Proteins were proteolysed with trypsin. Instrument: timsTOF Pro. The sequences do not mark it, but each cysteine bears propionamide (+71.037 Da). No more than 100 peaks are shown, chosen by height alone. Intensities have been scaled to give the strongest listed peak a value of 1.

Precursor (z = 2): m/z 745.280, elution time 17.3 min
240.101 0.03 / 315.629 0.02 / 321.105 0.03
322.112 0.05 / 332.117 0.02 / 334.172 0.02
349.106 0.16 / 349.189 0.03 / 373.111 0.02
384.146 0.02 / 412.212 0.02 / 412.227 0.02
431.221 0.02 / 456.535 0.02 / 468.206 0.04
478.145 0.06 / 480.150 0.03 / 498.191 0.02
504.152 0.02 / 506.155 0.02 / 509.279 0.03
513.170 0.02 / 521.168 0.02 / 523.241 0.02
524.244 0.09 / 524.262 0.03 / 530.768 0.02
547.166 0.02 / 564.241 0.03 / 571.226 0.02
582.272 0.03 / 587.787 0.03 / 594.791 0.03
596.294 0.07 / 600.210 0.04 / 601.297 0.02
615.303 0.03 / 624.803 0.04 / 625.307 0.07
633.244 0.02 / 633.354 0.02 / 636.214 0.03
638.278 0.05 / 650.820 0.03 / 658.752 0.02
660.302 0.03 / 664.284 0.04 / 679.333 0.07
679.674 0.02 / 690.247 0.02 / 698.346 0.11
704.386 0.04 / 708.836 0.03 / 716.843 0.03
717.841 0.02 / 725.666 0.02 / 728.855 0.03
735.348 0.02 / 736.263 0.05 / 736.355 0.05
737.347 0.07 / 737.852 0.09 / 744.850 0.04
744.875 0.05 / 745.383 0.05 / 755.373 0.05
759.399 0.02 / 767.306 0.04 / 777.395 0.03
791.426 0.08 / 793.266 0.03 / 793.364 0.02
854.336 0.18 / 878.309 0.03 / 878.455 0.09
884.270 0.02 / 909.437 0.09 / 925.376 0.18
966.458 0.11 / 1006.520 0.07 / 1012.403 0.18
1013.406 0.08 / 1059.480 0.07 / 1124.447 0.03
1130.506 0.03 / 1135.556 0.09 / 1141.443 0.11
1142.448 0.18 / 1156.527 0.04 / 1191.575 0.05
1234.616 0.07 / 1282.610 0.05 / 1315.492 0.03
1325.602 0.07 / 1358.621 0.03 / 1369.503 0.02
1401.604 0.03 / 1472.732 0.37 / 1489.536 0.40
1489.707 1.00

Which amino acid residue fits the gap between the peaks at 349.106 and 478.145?
The separation is 129.039, consistent with glutamate (E) at residue mass 129.043.

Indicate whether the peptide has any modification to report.
No modification to report.

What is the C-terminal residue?
Lysine, symbol K.

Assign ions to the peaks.
349.189	y3
523.241	y4
767.306	y6
854.336	y7
925.376	y8
1012.403	y9
1141.443	y10
571.226	y10^2
1315.492	y11
349.106	b2
478.145	b3
636.214	b5
498.191	y9-17^2
547.166	b4-18
321.105	a2
736.263	prec-18^2
1489.536	prec
1013.406	y9 iso1

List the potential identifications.
CCESASEDCMAK
Certainty: 99%

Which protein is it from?
Vitamin D-binding protein (GC, P02774), residues 265 to 276.

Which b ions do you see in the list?
b2, b3 and b5.

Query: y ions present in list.
y3, y4, y6, y7, y8, y9, y10 and y11.

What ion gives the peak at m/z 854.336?
The peak at m/z 854.336 is y7: the last 7 residues (SEDCMAK), charge 1+.